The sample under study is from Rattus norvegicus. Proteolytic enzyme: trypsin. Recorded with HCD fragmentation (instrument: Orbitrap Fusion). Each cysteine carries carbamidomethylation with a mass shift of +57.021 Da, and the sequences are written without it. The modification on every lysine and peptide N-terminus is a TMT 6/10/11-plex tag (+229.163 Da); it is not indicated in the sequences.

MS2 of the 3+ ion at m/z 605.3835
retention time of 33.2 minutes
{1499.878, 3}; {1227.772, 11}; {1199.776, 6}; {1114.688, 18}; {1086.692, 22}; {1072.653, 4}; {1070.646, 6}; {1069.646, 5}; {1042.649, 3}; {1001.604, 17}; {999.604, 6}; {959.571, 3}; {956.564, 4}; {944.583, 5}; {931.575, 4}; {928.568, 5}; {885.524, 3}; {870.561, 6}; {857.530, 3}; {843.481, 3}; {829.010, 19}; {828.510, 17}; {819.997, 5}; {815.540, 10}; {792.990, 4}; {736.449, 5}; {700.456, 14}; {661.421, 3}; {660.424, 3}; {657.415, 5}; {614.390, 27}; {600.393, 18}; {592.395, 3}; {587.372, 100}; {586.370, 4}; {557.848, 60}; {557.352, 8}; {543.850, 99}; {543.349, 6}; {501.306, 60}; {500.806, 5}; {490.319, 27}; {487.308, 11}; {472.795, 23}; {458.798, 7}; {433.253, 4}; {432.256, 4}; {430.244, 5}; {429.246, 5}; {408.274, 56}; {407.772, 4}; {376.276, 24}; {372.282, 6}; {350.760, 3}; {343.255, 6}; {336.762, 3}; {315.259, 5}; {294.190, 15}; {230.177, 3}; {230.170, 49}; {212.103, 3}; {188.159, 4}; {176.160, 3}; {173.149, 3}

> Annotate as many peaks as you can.
212.103 → int. PN
230.170 → cleaved tag
294.190 → y3^2
315.259 → a1
343.255 → b1
350.760 → b2^2
376.276 → y1
408.274 → b3^2
472.795 → b4^2
490.319 → y2
501.306 → b5^2
557.848 → b6^2
587.372 → y3
614.390 → b7^2
700.456 → y4
736.449 → y9^2
815.540 → b3
870.561 → y6
944.583 → b4
999.604 → y7
1001.604 → b5
1086.692 → a6
1114.688 → b6
1199.776 → a7
1227.772 → b7

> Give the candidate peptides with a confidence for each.
LKDEGLLPNK
Posterior probability: 0.99

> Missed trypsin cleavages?
The number of missed sites is 1: after K2.

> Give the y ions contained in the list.
y1, y2, y3, y4, y6, y7 and y9.